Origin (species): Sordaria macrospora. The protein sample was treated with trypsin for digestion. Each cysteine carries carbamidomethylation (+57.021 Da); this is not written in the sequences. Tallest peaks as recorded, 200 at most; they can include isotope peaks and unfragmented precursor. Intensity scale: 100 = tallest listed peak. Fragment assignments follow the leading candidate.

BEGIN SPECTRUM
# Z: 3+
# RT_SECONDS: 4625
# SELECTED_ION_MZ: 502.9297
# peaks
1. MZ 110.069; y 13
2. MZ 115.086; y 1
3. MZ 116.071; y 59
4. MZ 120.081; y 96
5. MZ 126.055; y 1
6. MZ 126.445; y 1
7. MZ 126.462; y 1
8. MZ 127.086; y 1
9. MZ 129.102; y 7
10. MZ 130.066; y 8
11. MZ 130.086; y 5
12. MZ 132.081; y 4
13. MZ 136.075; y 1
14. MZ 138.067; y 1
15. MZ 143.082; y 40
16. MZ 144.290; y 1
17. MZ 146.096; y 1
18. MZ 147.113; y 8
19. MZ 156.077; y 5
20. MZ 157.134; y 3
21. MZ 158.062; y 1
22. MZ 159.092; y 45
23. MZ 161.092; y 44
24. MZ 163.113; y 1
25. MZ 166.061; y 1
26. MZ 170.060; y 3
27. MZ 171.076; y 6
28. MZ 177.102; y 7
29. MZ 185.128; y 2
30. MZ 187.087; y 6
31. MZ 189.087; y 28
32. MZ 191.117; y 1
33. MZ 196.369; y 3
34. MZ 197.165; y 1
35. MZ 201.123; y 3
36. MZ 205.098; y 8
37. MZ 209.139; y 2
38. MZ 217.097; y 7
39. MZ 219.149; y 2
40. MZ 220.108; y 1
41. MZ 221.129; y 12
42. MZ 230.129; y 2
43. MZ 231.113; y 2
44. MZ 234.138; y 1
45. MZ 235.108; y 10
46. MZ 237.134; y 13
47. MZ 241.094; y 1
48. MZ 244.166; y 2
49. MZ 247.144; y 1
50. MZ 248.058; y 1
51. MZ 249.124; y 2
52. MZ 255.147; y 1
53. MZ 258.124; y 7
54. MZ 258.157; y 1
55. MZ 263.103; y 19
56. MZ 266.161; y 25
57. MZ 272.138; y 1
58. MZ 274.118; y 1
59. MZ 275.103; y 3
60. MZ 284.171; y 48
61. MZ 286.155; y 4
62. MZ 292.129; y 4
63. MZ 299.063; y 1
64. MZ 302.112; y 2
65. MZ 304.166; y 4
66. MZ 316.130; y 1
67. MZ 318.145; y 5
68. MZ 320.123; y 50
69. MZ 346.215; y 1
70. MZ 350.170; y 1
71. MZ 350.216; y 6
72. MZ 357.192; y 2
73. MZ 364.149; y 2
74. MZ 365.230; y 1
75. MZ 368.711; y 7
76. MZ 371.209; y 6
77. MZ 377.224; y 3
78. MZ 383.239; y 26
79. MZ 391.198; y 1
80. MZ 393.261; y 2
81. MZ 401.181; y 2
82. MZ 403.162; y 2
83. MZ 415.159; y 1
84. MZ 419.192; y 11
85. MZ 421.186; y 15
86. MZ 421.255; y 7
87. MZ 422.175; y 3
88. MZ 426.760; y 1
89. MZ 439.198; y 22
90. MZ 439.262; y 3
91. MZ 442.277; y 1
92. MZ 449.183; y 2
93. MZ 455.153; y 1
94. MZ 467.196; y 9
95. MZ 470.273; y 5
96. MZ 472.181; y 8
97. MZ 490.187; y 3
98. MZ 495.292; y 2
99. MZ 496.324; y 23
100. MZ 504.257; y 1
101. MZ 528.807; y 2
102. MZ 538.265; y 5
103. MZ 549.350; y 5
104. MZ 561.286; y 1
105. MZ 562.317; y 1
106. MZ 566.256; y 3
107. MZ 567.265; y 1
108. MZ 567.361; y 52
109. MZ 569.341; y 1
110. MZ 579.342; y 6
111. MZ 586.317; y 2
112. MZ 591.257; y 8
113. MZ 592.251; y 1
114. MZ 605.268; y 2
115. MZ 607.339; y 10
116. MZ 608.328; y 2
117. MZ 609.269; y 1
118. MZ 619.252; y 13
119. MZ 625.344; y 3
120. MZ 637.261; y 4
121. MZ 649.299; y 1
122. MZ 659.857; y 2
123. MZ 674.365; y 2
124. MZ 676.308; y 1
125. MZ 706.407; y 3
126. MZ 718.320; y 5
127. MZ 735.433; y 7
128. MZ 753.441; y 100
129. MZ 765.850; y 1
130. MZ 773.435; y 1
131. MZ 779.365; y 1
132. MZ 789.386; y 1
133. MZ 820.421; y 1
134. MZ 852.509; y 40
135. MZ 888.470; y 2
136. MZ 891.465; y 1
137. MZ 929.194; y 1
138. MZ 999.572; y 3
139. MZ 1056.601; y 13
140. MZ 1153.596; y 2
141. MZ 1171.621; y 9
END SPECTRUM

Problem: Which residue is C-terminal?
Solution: Lysine (K)

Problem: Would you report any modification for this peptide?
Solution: None to report.

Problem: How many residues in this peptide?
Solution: 13 residues long.

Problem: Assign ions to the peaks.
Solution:
- 110.07: imm. H
- 120.08: imm. F
- 129.10: y1-H2O
- 130.09: y1-NH3
- 147.11: y1
- 157.13: internal-AI-CO
- 159.09: imm. W
- 161.09: a2
- 171.08: b2-H2O
- 177.10: internal-GF-CO
- 185.13: internal-AI
- 189.09: b2
- 205.10: internal-GF
- 209.14: internal-VH-CO
- 219.15: internal-FV-CO
- 221.13: internal-TF-CO
- 230.13: internal-WA-CO
- 231.11: internal-TF-H2O
- 235.11: internal-FD-CO
- 237.13: internal-VH
- 247.14: internal-FV
- 249.12: internal-TF
- 258.12: internal-WA
- 263.10: internal-FD
- 266.16: y2-H2O
- 284.17: y2
- 286.16: internal-VW
- 304.17: internal-GFV
- 318.15: b3-H2O
- 320.12: internal-FDG
- 350.22: internal-IVH
- 357.19: internal-VWA
- 364.15: internal-TFD
- 365.23: y3-H2O
- 368.71: y6-NH3(2+)
- 371.21: internal-WAI
- 377.22: y6(2+)
- 383.24: y3
- 419.19: internal-DGFV
- 421.26: internal-AIVH
- 426.76: y7(2+)
- 467.20: internal-FDGF
- 470.27: internal-VWAI
- 496.32: y4
- 504.26: internal-FVWA
- 528.81: y9(2+)
- 567.36: y5
- 586.32: y10(2+)
- 637.26: b6-H2O
- 659.86: y11(2+)
- 753.44: y6
- 852.51: y7
- 999.57: y8
- 1056.60: y9
- 1171.62: y10

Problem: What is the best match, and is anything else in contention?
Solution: {"STFDGFVWAIVHK": "near certain"}

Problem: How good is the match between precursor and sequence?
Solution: The theoretical m/z is 502.9295, which gives an error of +0.4 ppm.

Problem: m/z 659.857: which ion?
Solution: The annotation at m/z 659.857 is y11(2+), which stands for the last 11 residues (FDGFVWAIVHK), charge 2+.